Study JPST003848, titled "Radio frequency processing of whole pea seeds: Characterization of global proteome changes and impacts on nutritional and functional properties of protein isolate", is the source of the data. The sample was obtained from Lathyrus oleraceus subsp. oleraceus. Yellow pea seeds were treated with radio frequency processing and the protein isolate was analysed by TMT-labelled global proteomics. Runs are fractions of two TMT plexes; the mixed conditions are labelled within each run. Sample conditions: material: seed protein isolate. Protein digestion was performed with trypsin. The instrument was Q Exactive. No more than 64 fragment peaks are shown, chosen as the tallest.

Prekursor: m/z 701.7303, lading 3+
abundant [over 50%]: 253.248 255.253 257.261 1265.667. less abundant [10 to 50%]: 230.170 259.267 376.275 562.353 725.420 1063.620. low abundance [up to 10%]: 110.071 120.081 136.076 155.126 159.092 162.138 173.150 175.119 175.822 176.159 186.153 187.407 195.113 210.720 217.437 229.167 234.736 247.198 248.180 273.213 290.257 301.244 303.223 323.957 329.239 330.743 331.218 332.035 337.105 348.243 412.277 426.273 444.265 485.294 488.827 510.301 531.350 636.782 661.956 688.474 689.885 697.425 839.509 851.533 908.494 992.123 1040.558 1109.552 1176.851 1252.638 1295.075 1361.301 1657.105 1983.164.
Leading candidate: [TMT6plex]-TK[TMT6plex]YPDSDIYWK[TMT6plex]
Match confidence: confident
Also possible: -
Modifications: a TMT 6/10/11-plex tag on the N-terminus, a TMT 6/10/11-plex tag on K2 and a TMT 6/10/11-plex tag on K11; Elemental formula: C91[13C]12H154N17[15N]3O26; Cleavages seen: 8 of 10; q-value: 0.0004; Precursor neutral mass: 2102.169 Da; Order not shown by the fragments: P4-D5, S6-D7
Marked peaks: 376.28 y1, 562.35 y2, 725.42 y3, 1040.56 y6, 1252.64 y8, 331.22 b1, 688.47 b2, 851.53 b3, 426.27 b3++, 1063.62 b5, 1265.67 b7, 689.89 b8++, 303.22 a1, 136.08 immonium Y, 159.09 immonium W, 230.17 cleaved tag